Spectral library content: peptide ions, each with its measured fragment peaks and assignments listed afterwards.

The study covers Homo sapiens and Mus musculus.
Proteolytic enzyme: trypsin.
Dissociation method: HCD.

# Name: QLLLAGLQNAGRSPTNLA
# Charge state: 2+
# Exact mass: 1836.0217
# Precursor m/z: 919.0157
m/z,Int.,Ion
101.071,128,a_1
110.072,214,
120.081,155,
129.066,78,internal AG
129.102,85,
130.087,58,
136.076,122,
147.113,133,
169.134,99,
181.110,73,
196.144,191,
197.129,296,
199.181,126,internal LL-CO
200.139,96,internal NL-CO
209.103,235,
214.155,637,a_2
224.139,249,b_2-H2O
225.123,118,b_2-NH3
227.175,198,internal LL
228.135,94,internal NL
242.150,907,b_2
310.212,89,
313.150,81,internal PTN
313.187,173,
327.239,92,a_3
337.223,262,b_3-H2O
338.206,311,b_3-NH3
340.258,65,internal LLL
343.234,153,
355.234,1000,b_3
423.295,140,
426.279,89,
440.320,65,a_4
450.307,126,b_4-H2O
451.293,200,b_4-NH3
468.318,118,b_4
483.294,75,
501.302,57,
515.283,84,y_5
522.330,112,b_5-NH3
523.262,70,
551.355,56,
579.350,139,b_6-NH3
596.374,59,b_6
613.310,57,
636.350,59,
758.418,58,y_7
798.401,60,
815.437,224,y_8
886.476,176,y_9
910.512,55,precursor-NH3^2
1000.515,291,y_10
1111.546,98,y_11-NH3
1128.575,363,y_11
1204.660,69,
1235.713,61,b_12
1241.666,125,y_12
1280.675,79,y_13-H2O
1281.659,113,y_13-NH3
1298.682,653,y_13
1352.676,62,
1369.721,494,y_14
1482.800,252,y_15
1595.891,108,y_16
ID confidence: 99%

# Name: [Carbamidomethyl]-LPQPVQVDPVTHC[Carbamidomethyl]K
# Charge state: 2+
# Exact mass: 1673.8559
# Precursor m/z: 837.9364
m/z,Int.,Ion
101.071,326,imm(Q)
110.072,89,imm(H)
115.087,120,
142.187,43,
143.118,653,a_1
169.133,99,internal PV-CO
197.128,70,internal PV
198.124,149,internal PQ-CO
226.119,622,internal PQ
238.119,55,
240.171,147,a_2
268.165,126,b_2
285.190,54,
298.096,53,internal HC[Carbamidomethyl]
307.143,237,y_2
325.187,161,internal QPV
343.160,42,internal QVD
351.201,79,
379.196,47,b_3-NH3
396.223,250,b_3
422.240,67,internal PQPV
424.255,57,internal PVQV
435.235,50,internal PVTH
436.221,33,
444.202,171,y_3
533.263,41,y_9-H2O^2
533.752,39,y_9-NH3^2
539.283,177,internal PVQVD
545.250,222,y_4
550.291,37,
592.351,76,b_5
595.266,47,internal PVTHC[Carbamidomethyl]
613.274,34,
640.327,357,y_11^2
649.357,33,
695.351,77,y_12-H2O^2
695.844,99,y_12-NH3^2
720.397,39,b_6
723.358,66,y_6-H2O
735.364,84,
741.370,877,y_6
752.882,247,y_13^2
758.880,54,
764.397,73,
815.424,84,
856.397,184,y_7
868.391,31,
934.499,65,b_8
955.469,159,y_8
956.459,46,
973.507,51,
1065.497,38,
1066.497,95,y_9-NH3
1083.525,153,y_9
1133.530,38,
1151.535,36,
1182.597,75,y_10
1261.619,45,
1262.601,35,
1279.646,1000,y_11
1291.659,54,
1390.689,117,y_12-NH3
1391.660,59,
1504.761,112,y_13
ID confidence: 85%

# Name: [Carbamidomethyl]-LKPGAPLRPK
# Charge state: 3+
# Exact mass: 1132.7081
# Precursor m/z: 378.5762
m/z,Int.,Ion
101.071,32,
102.055,54,
110.072,122,
112.087,31,imm(R-NH3)
113.108,26,
120.081,69,
127.087,95,
129.066,28,
129.102,1000,y_1-H2O
130.087,59,y_1-NH3
136.076,122,
141.102,181,b_2-H2O^2
143.118,85,a_1
147.113,57,y_1
155.081,423,
169.097,183,
172.108,40,
175.119,63,
181.097,21,
183.149,30,
185.092,37,
186.124,222,
198.124,72,
226.119,272,internal PGA
226.153,52,y_2-H2O
237.135,24,
237.160,58,
242.186,27,
244.166,43,y_2
248.667,49,y_4-NH3^2
253.165,29,
254.186,56,
270.193,22,
282.181,163,b_2-NH3
283.178,90,internal KPG
298.184,26,
299.207,28,b_2
301.186,42,
305.705,142,y_5^2
323.172,25,internal PGAP
334.216,99,
350.219,21,
367.245,63,internal PLR
368.196,35,
385.256,22,
400.268,52,y_3
418.261,100,y_8^2
424.261,25,
446.772,77,
453.280,39,b_4
457.289,24,
482.308,55,y_9^2
496.320,25,y_4-NH3
507.292,25,b_5-NH3
513.352,158,y_4
543.241,24,
557.293,24,
570.371,31,
593.374,40,y_5-NH3
610.404,304,y_5
667.424,300,
681.441,45,y_6
738.462,260,y_7
795.481,230,
ID confidence: 85%